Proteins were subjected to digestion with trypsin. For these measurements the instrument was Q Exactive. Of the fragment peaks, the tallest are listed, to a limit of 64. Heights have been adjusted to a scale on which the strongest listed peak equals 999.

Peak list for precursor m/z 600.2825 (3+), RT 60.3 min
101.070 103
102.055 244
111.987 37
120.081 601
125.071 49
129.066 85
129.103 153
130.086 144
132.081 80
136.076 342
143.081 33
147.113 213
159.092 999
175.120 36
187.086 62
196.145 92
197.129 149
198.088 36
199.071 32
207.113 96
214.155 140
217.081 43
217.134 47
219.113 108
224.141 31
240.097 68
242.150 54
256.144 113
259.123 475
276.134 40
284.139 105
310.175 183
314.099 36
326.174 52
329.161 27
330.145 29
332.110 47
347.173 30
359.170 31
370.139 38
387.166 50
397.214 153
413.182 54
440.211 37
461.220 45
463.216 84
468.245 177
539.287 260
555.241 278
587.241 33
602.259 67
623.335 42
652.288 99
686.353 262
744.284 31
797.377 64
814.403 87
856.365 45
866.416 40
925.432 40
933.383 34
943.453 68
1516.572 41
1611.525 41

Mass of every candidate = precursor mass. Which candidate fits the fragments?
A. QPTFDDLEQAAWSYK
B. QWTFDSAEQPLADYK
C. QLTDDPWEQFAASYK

QLTDDPWEQFAASYK, labeled C. b and y ions with a match: 3 for A, 2 for B and 8 for C.

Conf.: 0.99
Peak annotations: 101.070 = a_1 | 102.055 = immonium E | 120.081 = immonium F | 129.103 = y_1-H2O | 130.086 = y_1-NH3 | 136.076 = immonium Y | 143.081 = internal-AA | 147.113 = y_1 | 159.092 = immonium W | 199.071 = internal-TD-H2O | 214.155 = a_2 | 217.081 = internal-TD | 219.113 = internal-FA | 224.141 = b_2-H2O | 242.150 = b_2 | 256.144 = internal-PW-CO | 276.134 = internal-QF | 284.139 = internal-PW | 310.175 = y_2 | 314.099 = internal-TDD-H2O | 326.174 = b_3-NH3 | 332.110 = internal-TDD | 347.173 = internal-QFA | 413.182 = internal-PWE | 440.211 = b_4-H2O | 468.245 = y_4 | 539.287 = y_5 | 555.241 = b_5-H2O | 686.353 = y_6 | 797.377 = y_7-NH3 | 814.403 = y_7 | 943.453 = y_8